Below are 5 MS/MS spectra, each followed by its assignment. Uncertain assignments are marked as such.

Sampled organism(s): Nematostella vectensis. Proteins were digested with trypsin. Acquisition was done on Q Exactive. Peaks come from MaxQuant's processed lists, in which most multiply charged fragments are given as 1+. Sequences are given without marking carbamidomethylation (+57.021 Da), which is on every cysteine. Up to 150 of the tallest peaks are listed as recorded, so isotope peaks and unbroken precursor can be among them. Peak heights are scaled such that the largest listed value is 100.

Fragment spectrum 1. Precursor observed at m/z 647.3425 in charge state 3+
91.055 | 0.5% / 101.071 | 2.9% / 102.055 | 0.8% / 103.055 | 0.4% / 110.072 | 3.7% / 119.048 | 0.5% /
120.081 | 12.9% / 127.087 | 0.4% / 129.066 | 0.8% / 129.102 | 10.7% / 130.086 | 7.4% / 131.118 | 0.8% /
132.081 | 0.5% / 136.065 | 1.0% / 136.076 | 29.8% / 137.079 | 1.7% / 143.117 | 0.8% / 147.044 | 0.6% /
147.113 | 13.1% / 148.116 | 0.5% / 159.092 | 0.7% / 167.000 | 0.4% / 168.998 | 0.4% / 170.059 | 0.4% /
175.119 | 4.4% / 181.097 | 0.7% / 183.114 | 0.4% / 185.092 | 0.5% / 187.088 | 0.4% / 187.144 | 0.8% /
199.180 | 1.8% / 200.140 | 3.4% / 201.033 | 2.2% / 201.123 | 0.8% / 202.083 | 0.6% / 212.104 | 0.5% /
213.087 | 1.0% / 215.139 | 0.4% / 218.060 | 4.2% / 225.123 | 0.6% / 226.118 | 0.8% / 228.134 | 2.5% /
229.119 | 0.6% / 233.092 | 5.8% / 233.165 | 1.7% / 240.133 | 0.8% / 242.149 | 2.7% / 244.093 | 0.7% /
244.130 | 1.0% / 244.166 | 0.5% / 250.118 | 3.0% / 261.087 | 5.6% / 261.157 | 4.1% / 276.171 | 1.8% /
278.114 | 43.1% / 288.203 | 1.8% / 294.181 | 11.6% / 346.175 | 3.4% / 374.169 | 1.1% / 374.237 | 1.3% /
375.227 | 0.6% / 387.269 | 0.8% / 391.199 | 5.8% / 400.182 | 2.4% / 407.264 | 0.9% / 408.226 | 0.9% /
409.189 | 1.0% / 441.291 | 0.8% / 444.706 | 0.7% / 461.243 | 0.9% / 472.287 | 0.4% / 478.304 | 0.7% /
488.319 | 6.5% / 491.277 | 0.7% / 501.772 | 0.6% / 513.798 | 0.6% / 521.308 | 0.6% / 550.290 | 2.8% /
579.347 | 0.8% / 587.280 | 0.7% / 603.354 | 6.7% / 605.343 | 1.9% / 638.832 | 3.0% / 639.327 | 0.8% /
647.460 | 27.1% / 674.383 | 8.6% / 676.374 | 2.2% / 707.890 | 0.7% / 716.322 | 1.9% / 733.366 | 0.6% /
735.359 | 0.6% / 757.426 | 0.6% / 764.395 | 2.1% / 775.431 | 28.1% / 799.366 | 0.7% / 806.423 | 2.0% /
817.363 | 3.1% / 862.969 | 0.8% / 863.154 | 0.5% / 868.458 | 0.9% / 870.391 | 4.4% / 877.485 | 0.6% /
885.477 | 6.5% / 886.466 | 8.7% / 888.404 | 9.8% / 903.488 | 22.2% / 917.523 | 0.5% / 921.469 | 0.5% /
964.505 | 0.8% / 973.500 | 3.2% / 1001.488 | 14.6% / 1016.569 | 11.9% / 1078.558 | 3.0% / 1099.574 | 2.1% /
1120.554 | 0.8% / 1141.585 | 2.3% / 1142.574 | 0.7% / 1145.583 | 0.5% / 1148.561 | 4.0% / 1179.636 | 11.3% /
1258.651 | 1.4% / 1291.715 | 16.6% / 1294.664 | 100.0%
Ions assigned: no ion series assigned
Ranked matches: not identified

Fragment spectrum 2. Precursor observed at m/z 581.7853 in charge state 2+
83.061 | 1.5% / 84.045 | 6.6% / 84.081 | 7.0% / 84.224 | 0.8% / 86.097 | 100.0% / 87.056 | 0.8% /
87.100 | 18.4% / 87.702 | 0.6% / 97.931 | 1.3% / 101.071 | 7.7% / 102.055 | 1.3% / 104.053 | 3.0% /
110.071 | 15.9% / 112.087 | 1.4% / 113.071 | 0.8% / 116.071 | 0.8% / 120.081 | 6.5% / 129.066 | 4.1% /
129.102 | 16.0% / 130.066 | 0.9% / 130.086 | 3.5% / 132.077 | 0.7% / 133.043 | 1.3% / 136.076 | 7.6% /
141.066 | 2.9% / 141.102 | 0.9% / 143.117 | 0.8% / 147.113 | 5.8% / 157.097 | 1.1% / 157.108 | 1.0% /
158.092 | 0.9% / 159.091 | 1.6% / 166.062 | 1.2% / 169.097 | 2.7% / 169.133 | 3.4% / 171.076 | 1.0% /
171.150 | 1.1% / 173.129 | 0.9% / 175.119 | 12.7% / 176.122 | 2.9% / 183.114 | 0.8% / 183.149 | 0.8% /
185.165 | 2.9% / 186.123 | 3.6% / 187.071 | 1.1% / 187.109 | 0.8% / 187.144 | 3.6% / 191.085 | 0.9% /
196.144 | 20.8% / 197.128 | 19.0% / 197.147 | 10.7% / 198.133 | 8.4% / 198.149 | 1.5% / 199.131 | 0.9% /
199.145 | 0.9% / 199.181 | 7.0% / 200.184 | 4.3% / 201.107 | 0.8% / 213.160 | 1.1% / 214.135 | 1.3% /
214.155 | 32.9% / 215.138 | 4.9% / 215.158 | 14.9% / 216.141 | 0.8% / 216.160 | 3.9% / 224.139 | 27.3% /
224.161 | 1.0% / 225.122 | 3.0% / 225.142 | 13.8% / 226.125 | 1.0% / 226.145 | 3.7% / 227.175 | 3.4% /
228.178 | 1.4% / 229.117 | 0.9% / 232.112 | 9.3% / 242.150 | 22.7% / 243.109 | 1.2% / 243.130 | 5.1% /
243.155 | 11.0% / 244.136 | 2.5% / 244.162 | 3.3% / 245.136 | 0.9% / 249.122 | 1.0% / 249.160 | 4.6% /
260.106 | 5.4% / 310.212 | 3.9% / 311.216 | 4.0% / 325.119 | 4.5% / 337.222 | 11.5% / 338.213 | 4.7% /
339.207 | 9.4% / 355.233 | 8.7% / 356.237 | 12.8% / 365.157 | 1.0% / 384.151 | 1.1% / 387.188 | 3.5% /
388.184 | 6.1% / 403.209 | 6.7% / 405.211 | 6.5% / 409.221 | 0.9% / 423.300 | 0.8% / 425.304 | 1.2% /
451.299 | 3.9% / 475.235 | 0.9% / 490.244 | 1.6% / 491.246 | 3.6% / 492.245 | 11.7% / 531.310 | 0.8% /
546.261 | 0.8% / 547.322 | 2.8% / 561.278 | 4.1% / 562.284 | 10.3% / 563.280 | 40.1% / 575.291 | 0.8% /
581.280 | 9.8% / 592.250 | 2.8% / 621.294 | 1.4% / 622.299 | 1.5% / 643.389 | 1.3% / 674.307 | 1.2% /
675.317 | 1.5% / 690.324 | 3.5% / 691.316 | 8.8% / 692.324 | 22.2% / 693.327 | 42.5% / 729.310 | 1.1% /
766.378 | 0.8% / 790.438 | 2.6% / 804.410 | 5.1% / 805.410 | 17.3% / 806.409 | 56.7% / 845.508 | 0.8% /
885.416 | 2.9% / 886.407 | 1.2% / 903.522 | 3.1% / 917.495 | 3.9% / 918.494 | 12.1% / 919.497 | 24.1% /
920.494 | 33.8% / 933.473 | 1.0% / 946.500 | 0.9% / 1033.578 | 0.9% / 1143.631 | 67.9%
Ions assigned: no ion series assigned
Ranked matches: unassigned

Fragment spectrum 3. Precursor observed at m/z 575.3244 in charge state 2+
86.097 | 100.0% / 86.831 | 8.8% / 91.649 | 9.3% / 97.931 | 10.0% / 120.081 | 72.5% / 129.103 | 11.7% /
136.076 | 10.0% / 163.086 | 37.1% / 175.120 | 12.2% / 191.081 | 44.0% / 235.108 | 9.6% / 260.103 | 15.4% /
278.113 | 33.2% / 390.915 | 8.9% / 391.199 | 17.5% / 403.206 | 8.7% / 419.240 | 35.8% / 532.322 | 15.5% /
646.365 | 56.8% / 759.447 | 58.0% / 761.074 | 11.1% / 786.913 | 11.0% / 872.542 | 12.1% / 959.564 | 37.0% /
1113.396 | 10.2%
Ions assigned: 175.120 y1, 759.447 y6, 872.542 y7, 278.113 b2, 391.199 b3, 260.103 b2-H2O, 86.097 immonium L/I, 136.076 immonium Y
Ranked matches:
1) YNIYKVPPR - 40%

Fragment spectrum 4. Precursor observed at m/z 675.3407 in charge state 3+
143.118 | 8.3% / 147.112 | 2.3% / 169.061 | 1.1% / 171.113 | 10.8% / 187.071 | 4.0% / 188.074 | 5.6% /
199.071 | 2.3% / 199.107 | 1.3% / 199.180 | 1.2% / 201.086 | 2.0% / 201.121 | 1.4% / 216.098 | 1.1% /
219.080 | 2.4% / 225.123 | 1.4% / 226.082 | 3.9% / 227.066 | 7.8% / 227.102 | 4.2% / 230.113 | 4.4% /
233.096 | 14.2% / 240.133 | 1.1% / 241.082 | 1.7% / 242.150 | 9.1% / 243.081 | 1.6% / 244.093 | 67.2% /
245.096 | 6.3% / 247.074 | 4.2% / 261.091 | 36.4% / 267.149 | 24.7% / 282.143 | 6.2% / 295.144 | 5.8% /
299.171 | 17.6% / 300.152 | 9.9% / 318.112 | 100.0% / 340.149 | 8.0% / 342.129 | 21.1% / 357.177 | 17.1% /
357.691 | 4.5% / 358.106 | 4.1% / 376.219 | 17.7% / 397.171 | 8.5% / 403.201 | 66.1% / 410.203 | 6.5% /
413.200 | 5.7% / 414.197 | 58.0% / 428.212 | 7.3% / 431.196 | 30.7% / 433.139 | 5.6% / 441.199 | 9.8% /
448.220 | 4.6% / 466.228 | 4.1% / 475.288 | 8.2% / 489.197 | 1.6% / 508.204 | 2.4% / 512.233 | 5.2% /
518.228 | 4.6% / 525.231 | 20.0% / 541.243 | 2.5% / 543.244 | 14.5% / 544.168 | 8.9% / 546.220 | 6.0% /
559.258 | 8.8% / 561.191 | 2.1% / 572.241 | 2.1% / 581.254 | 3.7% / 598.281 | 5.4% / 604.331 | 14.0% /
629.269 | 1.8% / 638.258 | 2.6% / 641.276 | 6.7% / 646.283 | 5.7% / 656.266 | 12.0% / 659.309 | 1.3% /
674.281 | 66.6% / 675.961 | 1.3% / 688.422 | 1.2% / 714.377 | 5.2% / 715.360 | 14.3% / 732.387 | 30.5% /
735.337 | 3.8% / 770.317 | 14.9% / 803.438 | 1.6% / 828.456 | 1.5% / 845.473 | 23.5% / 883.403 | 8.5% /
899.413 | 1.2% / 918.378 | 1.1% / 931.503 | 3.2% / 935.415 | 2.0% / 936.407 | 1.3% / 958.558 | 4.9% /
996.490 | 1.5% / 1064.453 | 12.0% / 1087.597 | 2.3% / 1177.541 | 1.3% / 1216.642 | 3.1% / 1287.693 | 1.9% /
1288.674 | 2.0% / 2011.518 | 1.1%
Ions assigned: no ion series assigned
Ranked matches: no reliable match

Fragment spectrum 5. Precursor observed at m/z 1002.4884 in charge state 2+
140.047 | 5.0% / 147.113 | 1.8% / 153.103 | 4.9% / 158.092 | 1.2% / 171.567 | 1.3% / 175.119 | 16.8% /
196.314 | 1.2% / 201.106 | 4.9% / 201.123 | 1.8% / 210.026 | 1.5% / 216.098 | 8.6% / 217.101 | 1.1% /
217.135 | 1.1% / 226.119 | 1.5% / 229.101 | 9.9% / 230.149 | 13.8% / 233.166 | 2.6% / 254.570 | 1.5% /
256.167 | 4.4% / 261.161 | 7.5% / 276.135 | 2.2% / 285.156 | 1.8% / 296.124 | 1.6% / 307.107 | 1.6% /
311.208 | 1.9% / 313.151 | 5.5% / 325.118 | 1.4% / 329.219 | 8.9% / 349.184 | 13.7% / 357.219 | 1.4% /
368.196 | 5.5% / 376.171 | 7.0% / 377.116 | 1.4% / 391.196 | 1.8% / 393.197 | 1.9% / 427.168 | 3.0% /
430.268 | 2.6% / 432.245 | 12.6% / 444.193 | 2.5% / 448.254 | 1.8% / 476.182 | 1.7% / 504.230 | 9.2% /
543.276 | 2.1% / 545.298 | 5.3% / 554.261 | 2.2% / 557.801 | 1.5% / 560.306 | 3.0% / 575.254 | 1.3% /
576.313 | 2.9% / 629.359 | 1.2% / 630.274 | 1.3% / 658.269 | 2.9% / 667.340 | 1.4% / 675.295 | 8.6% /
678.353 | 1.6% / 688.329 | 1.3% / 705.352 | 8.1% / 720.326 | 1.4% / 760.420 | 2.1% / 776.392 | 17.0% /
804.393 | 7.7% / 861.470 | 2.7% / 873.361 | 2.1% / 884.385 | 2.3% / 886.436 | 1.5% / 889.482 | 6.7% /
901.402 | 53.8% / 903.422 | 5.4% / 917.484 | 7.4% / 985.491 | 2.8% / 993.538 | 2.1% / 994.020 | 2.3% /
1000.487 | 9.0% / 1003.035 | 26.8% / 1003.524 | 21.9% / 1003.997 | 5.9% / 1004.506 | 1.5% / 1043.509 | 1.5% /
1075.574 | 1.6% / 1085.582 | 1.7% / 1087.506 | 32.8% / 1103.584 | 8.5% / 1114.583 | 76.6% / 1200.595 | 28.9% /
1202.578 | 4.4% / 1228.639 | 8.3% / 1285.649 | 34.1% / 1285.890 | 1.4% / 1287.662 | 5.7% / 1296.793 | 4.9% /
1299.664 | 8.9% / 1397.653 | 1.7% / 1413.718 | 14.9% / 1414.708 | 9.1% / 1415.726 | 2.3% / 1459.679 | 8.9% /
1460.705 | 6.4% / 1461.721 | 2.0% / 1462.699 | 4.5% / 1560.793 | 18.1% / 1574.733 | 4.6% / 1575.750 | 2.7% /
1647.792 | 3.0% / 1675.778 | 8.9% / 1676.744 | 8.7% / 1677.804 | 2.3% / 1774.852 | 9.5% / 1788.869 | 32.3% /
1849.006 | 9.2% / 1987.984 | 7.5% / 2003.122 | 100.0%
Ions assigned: 175.119 y1, 391.196 y3, 554.261 y4, 901.402 y7, 1000.487 y8, 1087.506 y9, 1200.595 y10, 1299.664 y11, 1459.679 y12, 1574.733 y13, 1675.778 y14, 1774.852 y15, 230.149 b2, 329.219 b3, 430.268 b4, 545.298 b5, 804.393 b7, 917.484 b8, 1103.584 b10, 1287.662 b12, 158.092 y1-NH3, 884.385 y7-NH3, 311.208 b3-H2O, 1085.582 b10-H2O, 889.482 a8, 377.116 int(TDC), 476.182 int(VTDC), 1575.750 y13 13C
Ranked matches:
1) TKVTDCVISVPSYYTDR - 99%
Chemical formula: C87H138N22O30S
Error: -2.4 ppm
Matched intensity: 30%
Organism: Nematostella vectensis